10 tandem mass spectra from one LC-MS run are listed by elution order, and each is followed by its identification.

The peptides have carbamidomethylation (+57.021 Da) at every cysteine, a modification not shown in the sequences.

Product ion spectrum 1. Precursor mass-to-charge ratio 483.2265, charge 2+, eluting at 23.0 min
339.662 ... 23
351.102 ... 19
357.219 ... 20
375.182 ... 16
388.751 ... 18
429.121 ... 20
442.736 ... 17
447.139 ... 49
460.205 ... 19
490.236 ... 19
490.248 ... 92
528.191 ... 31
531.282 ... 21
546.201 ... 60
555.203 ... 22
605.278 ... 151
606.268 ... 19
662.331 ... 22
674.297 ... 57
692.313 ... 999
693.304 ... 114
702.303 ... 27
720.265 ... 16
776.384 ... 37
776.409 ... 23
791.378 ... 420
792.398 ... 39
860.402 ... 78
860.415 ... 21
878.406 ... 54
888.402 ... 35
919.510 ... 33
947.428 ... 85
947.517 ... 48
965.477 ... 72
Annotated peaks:
ion	m/z
y3-H2O	357.219
y4	490.248
y5	605.278
y6-H2O	674.297
y6	692.313
b7	720.265
y7	791.378
y8-H2O	860.402
y8	878.406
Putative peptide: SSVSDDEVK
Estimated confidence: confident, 99%
Could also be: none
Order not shown by the fragments: D6-E7, V8-K9

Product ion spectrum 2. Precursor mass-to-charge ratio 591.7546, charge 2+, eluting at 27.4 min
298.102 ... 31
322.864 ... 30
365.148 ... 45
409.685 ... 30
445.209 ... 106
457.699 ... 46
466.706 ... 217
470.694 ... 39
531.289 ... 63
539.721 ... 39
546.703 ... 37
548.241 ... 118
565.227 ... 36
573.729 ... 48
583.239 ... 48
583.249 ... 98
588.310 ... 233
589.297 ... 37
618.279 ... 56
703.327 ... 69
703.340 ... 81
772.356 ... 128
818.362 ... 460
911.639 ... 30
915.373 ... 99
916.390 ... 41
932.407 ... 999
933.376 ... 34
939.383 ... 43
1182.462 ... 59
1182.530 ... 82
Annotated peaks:
ion	m/z
b3	365.148
y7++	409.685
y8-H2O++	457.699
y8++	466.706
y4	531.289
y9-NH3++	539.721
y9++	548.241
p-NH3++	583.239
y5	588.310
y6	703.340
y7	818.362
y8-NH3	915.373
y8	932.407
Putative peptide: SYNDDGNEIR
Estimated confidence: confident, 99%
Could also be: none
Order not shown by the fragments: N7-R10

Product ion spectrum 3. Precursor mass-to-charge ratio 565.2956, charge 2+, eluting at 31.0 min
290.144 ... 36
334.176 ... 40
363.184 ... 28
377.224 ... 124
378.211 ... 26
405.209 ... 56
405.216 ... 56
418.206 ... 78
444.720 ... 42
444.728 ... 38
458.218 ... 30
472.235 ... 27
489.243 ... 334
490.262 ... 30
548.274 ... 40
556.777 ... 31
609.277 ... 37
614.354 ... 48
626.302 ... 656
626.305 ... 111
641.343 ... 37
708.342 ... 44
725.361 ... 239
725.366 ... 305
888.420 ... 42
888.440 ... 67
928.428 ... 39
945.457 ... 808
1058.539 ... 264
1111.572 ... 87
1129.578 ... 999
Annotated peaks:
ion	m/z
y2	290.144
internal-LGY	334.176
y6++	363.184
b4	405.216
y3	418.206
y7++	444.720
y4	489.243
p-NH3++	556.777
y5-NH3	609.277
y5	626.302
b6	641.343
y6-NH3	708.342
y6	725.366
y7	888.440
y8-NH3	928.428
y8	945.457
y9	1058.539
p	1129.578
Putative peptide: ALGYVHAQDR
Estimated confidence: confident, 99%
Could also be: none
Order not shown by the fragments: D9-R10

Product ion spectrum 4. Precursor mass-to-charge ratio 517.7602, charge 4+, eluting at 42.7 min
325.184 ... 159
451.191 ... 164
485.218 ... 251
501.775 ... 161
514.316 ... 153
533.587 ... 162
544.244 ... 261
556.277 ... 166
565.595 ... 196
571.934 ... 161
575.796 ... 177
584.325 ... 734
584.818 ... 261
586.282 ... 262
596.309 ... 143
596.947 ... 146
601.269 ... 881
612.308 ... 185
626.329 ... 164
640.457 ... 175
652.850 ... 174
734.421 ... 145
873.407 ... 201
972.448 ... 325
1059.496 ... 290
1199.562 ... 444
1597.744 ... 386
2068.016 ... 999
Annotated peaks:
ion	m/z
b7++	451.191
b14+++	565.595
y10-NH3++	575.796
y10++	584.325
b5	601.269
y11++	652.850
b10	1199.562
b13	1597.744
p	2068.016
Putative peptide: RNQSDYHANLHFNPQVK
Estimated confidence: fairly confident, 90%
Could also be: none
Order not shown by the fragments: R1-D5, A8-L10, H11-N13, Q15-K17

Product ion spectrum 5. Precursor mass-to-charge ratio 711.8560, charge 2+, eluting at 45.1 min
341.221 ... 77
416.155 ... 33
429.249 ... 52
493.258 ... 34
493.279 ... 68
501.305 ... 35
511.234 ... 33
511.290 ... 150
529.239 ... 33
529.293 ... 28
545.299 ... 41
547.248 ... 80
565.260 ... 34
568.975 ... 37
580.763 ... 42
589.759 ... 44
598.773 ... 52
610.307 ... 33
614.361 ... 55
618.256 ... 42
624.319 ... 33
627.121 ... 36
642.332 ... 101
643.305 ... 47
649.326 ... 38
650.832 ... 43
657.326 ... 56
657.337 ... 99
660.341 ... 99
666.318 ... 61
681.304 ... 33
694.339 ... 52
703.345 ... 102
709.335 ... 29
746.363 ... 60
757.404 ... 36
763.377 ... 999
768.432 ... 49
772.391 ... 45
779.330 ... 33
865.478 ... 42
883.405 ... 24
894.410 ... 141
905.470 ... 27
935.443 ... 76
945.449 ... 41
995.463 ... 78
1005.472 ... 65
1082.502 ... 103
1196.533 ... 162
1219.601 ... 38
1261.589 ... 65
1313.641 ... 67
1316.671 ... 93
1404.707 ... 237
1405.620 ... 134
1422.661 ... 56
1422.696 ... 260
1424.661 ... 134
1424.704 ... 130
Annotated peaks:
ion	m/z
b3	341.221
a5	501.305
b5-H2O	511.290
b5	529.293
y12-H2O++	589.759
y12++	598.773
b6-H2O	642.332
b6-NH3	643.305
b6	660.341
y7	666.318
p-NH3++	703.345
b7	757.404
y8	763.377
y9	894.410
y10	995.463
y11	1082.502
y12	1196.533
Putative peptide: LINSTMPGGGYANK
Estimated confidence: fairly confident, 90%
Could also be: none
Order not shown by the fragments: G8-K14

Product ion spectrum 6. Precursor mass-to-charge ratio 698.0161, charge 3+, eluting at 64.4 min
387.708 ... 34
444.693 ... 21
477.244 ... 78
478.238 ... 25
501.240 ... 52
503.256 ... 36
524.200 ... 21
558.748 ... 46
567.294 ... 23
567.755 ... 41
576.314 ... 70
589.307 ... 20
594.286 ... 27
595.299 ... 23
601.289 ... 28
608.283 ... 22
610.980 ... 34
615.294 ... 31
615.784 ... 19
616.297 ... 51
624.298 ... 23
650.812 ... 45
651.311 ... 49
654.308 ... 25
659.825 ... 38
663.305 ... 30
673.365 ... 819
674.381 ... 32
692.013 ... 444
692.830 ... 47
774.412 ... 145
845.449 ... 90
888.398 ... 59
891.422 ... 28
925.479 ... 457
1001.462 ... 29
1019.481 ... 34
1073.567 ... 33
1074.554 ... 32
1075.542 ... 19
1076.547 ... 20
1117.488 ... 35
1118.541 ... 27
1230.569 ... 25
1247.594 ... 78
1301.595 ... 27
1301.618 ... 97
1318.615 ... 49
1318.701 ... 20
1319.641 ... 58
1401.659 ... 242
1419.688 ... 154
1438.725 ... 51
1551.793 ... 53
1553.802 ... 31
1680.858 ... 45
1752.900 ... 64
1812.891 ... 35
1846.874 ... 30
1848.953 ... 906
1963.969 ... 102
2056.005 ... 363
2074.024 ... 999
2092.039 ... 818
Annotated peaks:
ion	m/z
y8++	387.708
b8-H2O++	444.693
y5	477.244
b9-H2O++	501.240
b5-NH3	524.200
b10-H2O++	558.748
b10++	567.755
y6	576.314
b11-H2O++	615.294
b11-NH3++	615.784
b11++	624.298
b12-H2O++	650.812
b12-NH3++	651.311
b6	654.308
b12++	659.825
y7	673.365
p-H2O+++	692.013
y8	774.412
y9	845.449
b8-H2O	888.398
b9-H2O	1001.462
b9	1019.481
y11	1073.567
b10-NH3	1117.488
b11-NH3	1230.569
b11	1247.594
b12-NH3	1301.595
b12	1318.615
b13-H2O	1401.659
b13	1419.688
y14	1438.725
y15	1551.793
y16	1680.858
b18-H2O	1812.891
y18	1848.953
y19	1963.969
p	2092.039
Putative peptide: QDPAELDHIDLATPVSAGSR
Estimated confidence: confident, 99%
Could also be: none
Order not shown by the fragments: P3-A4, D7-I9, S16-R20

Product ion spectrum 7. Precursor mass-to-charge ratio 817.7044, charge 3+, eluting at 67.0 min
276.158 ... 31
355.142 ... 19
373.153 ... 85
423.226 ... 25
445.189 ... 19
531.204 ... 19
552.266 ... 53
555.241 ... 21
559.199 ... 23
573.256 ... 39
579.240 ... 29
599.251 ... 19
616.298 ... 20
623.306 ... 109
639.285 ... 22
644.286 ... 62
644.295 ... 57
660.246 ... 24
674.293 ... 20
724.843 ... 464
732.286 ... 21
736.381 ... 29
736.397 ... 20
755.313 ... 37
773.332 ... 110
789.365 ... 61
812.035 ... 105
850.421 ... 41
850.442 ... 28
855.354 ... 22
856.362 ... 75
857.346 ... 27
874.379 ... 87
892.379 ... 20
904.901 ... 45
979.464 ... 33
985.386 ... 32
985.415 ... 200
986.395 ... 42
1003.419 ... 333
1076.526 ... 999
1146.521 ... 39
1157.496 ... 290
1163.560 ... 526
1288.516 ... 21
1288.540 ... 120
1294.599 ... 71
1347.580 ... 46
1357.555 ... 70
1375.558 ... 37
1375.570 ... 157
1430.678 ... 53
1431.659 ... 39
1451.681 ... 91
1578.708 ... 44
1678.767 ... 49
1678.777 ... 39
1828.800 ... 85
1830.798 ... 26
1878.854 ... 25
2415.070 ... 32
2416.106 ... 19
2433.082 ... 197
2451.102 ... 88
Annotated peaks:
ion	m/z
y2	276.158
internal-PGMS	373.153
y3	423.226
b4	445.189
y4	552.266
b5-H2O	555.241
b5	573.256
internal-PGMSPE	599.251
a6	616.298
y5	623.306
y11-NH3++	639.285
b6	644.286
y13++	724.843
y6	736.381
b7-H2O	755.313
b7	773.332
y14++	789.365
p-NH3+++	812.035
y7	850.421
b8-H2O	856.362
b8-NH3	857.346
b8	874.379
y8	979.464
b9-H2O	985.415
b9-NH3	986.395
b9	1003.419
y9	1076.526
y10-NH3	1146.521
b11	1157.496
y10	1163.560
b12	1288.540
y11	1294.599
a13	1347.580
b13-H2O	1357.555
b13	1375.570
y13-H2O	1430.678
y13-NH3	1431.659
y15	1678.767
b17	1828.800
y17	1878.854
p	2451.102
Putative peptide: LTDDQAETEPGMSPENLAEFEK
Estimated confidence: confident, 99%
Could also be: none
Order not shown by the fragments: L1-D4, P10-G11, E21-K22

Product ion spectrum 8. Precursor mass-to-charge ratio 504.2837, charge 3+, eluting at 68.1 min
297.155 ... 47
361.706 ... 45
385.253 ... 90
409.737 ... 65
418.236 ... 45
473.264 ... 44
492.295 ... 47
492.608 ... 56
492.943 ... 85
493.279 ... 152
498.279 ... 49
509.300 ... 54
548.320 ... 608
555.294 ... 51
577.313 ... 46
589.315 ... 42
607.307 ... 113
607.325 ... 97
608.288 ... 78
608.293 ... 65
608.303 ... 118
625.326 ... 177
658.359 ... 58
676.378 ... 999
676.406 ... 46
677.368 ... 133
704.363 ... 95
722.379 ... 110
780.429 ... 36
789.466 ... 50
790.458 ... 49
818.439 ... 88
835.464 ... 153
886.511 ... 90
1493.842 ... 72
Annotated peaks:
ion	m/z
b3-NH3	297.155
y3	385.253
b8++	418.236
b9-H2O++	473.264
b5-H2O	492.295
b5-NH3	493.279
p-H2O+++	498.279
y4	548.320
b10-NH3++	555.294
b6-H2O	607.325
b6-NH3	608.303
b6	625.326
y5	676.378
b7-H2O	704.363
b7	722.379
y6	789.466
b8-NH3	818.439
b8	835.464
y7	886.511
Putative peptide: QGKPVDPLQYLPR
Estimated confidence: fairly confident, 90%
Could also be: none
Order not shown by the fragments: Q1-D6, L11-R13

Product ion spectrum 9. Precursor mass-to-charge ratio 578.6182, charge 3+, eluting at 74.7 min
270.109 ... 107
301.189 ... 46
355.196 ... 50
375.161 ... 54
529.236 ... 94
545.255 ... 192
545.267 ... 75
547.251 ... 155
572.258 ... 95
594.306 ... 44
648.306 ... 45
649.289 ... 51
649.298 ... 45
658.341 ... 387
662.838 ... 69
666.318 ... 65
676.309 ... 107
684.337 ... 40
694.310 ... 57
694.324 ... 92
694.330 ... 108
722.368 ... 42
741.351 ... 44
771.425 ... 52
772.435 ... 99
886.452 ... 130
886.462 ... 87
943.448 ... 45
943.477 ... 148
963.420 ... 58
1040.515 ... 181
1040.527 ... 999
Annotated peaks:
ion	m/z
internal-PGD	270.109
y3	301.189
b5-H2O	529.236
y5	545.255
b5	547.251
y11++	594.306
y6	658.341
b6-H2O	676.309
b6	694.324
y7	771.425
y8	886.452
y9	943.477
b9	963.420
y10	1040.527
Putative peptide: QYTPGFPGDLIEDGPK
Estimated confidence: confident, 99%
Could also be: none
Order not shown by the fragments: Q1-G5, E12-D13, G14-K16

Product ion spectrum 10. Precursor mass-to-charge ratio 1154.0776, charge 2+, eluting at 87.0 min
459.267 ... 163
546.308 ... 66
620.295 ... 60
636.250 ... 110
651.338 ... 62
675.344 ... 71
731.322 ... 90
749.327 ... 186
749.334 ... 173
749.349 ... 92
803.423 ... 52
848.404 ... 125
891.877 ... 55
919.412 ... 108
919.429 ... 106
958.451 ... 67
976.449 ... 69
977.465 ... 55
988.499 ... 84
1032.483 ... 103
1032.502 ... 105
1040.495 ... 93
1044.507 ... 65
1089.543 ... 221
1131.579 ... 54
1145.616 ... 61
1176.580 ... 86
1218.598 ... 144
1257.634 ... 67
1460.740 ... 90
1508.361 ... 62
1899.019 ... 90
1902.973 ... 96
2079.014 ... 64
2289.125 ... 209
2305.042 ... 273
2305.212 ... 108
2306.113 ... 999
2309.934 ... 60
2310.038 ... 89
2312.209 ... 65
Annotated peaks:
ion	m/z
y4	459.267
y5	546.308
b5	636.250
y6	675.344
b6-H2O	731.322
b6	749.334
b7	848.404
y8	919.412
b8-H2O	958.451
b8	976.449
y9	1032.502
b9	1089.543
y10	1131.579
b10	1176.580
y11	1218.598
b11-H2O	1257.634
y18	2079.014
Putative peptide: EVEDYLVQLSVLDEESGVQR
Estimated confidence: confident, 99%
Could also be: none
Order not shown by the fragments: E1-V2, E3-Y5, D13-E14, G17-R20

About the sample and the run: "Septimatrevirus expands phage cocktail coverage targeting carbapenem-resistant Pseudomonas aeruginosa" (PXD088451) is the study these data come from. Proteins extracted in SDT buffer at 95°C, FASP digestion with trypsin, peptides extracted with formic acid/acetonitrile into PEG-preloaded vials; nanoLC (RSLC, 2-column, 108 min) DDA on timsTOF HT. Digestion: trypsin. Acquired on timsTOF HT.